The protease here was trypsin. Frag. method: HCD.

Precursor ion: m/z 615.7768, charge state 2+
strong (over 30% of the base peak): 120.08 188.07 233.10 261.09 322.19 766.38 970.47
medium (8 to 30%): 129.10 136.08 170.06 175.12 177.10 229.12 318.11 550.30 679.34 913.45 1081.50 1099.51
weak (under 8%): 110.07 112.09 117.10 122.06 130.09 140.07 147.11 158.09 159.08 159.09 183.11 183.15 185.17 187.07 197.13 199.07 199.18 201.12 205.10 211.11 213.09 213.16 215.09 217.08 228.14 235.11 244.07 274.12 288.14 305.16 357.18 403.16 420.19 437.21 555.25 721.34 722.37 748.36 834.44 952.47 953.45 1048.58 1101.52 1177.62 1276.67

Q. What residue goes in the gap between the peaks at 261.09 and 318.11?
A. A gap of 57.02 fits glycine (G), residue mass 57.02.

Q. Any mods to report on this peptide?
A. Nope.

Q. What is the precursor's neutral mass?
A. Subtract 1.00728 from the m/z and multiply the result by 2: 1229.539 Da.

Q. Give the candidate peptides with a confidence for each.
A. MEGFSELDFR, probability 0.99

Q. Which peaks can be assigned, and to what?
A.
| m/z | ion |
|---|---|
| 112.09 | immonium R-NH3 |
| 120.08 | immonium F |
| 158.09 | y1-NH3 |
| 159.08 | EG-CO internal |
| 175.12 | y1 |
| 177.10 | GF-CO internal |
| 187.07 | EG internal |
| 199.07 | SE-H2O internal |
| 201.12 | LD-CO internal |
| 205.10 | GF internal |
| 217.08 | SE internal |
| 229.12 | LD internal |
| 233.10 | a2 |
| 261.09 | b2 |
| 305.16 | y2-NH3 |
| 318.11 | b3 |
| 322.19 | y2 |
| 420.19 | y3-NH3 |
| 437.21 | y3 |
| 550.30 | y4 |
| 679.34 | y5 |
| 766.38 | y6 |
| 913.45 | y7 |
| 970.47 | y8 |
| 1081.50 | y9-H2O |
| 1099.51 | y9 |
Probable second peptide in the scan: VQEVIVETLLGKEEMK (3+), giving y1 147.11, b2 228.14, b3 357.18, y7 834.44, y9 1048.58, y10 1177.62